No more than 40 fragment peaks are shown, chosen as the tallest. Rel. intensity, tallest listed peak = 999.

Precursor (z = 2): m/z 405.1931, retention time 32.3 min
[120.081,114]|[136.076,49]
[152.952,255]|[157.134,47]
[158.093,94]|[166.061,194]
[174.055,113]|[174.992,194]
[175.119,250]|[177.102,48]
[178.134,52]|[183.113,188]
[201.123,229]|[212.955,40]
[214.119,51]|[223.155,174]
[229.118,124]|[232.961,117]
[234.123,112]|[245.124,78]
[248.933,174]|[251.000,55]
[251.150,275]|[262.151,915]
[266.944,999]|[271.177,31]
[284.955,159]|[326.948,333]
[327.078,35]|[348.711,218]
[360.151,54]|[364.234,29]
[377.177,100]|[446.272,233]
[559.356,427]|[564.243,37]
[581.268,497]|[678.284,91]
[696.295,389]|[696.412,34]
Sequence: LDGFDSR
Confidence: 99%
Modified residues: none | Chemical formula: C34H52N10O13 | Calculated monoisotopic mass: 808.3715 Da | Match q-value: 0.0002
Peaks accounted for: 120.08 is imm(F); 158.09 is y1-NH3; 175.12 is y1; 201.12 is a2; 229.12 is b2; 245.12 is y2-NH3; 262.15 is y2; 360.15 is y3-NH3; 377.18 is y3; 564.24 is y5-NH3; 581.27 is y5; 678.28 is y6-H2O; 696.30 is y6

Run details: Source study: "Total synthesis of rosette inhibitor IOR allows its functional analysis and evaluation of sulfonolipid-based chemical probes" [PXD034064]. Photoaffinity probe (7.5 µM) labelling with UV crosslinking, then click chemistry to biotin-TAMRA. Streptavidin enrichment with on-bead trypsin/Lys-C digestion, or in-gel digestion. Nano-LC on a 50 cm C18 column, DDA on Q Exactive Plus/HF. Proteins were subjected to digestion with trypsin.